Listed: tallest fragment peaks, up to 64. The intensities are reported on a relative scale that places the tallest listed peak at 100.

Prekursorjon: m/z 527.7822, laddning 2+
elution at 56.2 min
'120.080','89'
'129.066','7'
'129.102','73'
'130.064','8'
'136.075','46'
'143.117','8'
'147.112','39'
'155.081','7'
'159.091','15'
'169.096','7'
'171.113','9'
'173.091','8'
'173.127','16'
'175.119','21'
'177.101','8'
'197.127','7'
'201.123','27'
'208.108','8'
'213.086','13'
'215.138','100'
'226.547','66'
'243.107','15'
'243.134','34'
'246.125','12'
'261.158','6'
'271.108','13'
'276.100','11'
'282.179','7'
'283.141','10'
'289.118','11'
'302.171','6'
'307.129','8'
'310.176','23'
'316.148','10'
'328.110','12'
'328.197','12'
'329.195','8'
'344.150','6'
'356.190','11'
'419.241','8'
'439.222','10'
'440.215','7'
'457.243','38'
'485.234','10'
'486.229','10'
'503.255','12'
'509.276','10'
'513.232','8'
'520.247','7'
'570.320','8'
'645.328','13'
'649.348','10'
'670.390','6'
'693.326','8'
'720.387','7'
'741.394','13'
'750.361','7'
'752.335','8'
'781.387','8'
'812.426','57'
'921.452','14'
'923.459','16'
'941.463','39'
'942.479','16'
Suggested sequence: IEAGNIFYK 99%
Mods: none
Chemical formula: C50H75N11O14
Precursor error: +0.3 ppm
Protein: Phosphate butyryltransferase (CBS1_01035, A0ABX5QPS2)
Location: 243-251
Species: Fervidobacterium changbaicum
Precursor neutral mass: 1053.550 Da
Assignments: 120.080: imm. F, 129.066: internal AG, 129.102: y1-H2O, 136.075: imm. Y, 147.112: y1, 215.138: a2, 243.107: internal AGN, 243.134: b2, 261.158: internal IF, 310.176: y2, 356.190: internal AGNI, 440.215: y3-NH3, 457.243: y3, 485.234: b5, 570.320: y4, 741.394: y6, 812.426: y7, 923.459: y8-H2O, 941.463: y8

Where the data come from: Organism(s): Fervidobacterium changbaicum. Sample conditions: strain: CBS-1; genome: CP026721. Proteins were subjected to digestion with trypsin. Instrument | Orbitrap Exploris 480.